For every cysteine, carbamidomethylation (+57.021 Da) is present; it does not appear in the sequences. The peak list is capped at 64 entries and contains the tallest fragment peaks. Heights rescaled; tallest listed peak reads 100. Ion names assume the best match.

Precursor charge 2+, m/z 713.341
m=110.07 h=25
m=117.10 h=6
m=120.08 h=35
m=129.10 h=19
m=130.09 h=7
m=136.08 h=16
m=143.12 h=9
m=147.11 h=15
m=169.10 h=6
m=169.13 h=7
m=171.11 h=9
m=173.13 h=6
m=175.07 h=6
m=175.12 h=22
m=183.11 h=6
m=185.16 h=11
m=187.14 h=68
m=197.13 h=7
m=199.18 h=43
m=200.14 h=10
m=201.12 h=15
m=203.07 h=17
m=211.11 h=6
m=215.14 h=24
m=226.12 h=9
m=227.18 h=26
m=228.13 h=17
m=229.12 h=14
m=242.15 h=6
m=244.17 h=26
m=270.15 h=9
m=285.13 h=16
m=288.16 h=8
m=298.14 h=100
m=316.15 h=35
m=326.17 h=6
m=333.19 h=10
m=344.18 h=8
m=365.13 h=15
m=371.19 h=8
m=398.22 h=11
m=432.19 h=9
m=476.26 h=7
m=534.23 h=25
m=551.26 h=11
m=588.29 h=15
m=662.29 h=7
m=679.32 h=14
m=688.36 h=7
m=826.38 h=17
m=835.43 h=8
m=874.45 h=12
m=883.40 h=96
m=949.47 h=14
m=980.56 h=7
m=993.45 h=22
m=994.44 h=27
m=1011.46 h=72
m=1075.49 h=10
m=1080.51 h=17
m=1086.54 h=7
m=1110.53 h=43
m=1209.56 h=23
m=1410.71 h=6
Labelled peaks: 175.12 = y1 +R, 333.19 = y3 +GT, 551.26 = y4 +W[Dioxidation], 679.32 = y5 +Q, 826.38 = y6 +F, 883.40 = y7 +G, 1011.46 = y8 +Q, 1110.53 = y9 +V, 203.07 = b2 +DS, 316.15 = b3 +I, 534.23 = y4-NH3, 662.29 = y5-NH3, 993.45 = y8-H2O, 994.44 = y8-NH3, 298.14 = b3-H2O, 1075.49 = b9-H2O, 175.07 = a2, 288.16 = a3, 173.13 = internal-SI-CO, 183.11 = internal-SI-H2O, 200.14 = internal-VQ-CO, 201.12 = internal-SI, 228.13 = internal-VQ, 120.08 = imm. F
Putative peptide: DSIVQGFQW[Dioxidation]GTR
How sure: 0.90
Chemical formula: C62H92N18O21; Intensity explained: 53%; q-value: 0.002; Neutral mass: 1424.667 Da; Stretches of unproven order: D1-S2, G10-T11

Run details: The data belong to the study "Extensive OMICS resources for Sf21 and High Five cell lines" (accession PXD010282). The study covers Spodoptera frugiperda and Trichoplusia ni. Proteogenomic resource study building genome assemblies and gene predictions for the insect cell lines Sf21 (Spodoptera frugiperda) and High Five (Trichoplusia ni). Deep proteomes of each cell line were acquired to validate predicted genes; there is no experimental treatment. Sample details: strain: Sf21; material: cells; extract: tryptic peptides, high pH reversed-phase prefractionated; method: MaxQuant Andromeda peak list, HCD FTMS. The digestion used trypsin. The peak lists were processed by MaxQuant, which moves fragments of known charge to their 1+ m/z.